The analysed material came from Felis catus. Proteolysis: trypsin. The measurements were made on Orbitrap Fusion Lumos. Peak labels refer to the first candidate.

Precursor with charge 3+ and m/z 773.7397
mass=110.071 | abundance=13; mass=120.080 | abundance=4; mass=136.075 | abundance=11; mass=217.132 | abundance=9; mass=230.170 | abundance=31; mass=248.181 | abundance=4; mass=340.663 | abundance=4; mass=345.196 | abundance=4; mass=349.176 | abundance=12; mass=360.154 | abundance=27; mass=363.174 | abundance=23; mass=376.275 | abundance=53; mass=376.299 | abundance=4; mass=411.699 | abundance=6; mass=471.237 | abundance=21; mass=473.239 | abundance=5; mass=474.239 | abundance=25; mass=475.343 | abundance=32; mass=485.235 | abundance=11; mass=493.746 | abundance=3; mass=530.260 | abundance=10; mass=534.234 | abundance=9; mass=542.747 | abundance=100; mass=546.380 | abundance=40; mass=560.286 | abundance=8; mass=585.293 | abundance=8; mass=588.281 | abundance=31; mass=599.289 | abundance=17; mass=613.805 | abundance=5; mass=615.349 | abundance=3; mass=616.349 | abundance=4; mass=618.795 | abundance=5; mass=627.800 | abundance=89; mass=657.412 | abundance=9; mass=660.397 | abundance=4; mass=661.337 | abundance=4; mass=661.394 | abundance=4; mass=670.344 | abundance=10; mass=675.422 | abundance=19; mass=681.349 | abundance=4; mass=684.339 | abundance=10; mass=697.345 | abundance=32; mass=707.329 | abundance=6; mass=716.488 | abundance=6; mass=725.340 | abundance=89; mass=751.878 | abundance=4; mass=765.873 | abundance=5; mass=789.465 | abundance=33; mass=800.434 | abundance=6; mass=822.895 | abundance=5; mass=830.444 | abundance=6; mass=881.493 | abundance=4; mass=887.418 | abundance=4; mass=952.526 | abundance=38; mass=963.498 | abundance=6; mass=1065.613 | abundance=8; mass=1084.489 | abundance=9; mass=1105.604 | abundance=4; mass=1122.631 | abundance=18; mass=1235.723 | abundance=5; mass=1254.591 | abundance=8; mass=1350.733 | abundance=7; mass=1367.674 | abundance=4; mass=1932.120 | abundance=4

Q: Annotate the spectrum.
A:
376.275: y1
475.343: y2
546.380: y3
675.422: y4
789.465: y5
952.526: y6
1065.613: y7
1122.631: y8
1235.723: y9
1350.733: y10
474.239: b2
588.281: b3
725.340: b4
363.174: b4++
411.699: b5++
485.235: b6++
1084.489: b7
542.747: b7++
599.289: b8++
1254.591: b9
627.800: b9++
1367.674: b10
684.339: b10++
765.873: b11++
822.895: b12++
887.418: b13++
657.412: y4-H2O
1105.604: y8-NH3
707.329: b4-H2O
534.234: b7-NH3++
618.795: b9-H2O++
560.286: a3
697.345: a4
360.154: int. PFD
473.239: int. PFDL
530.260: int. PFDLG
110.071: imm. H
120.080: imm. F
136.075: imm. Y
230.170: tag ion

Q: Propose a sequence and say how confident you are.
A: [+229.1629]-EDNHPFDLGLYNEAVK[+229.1629], probability 98%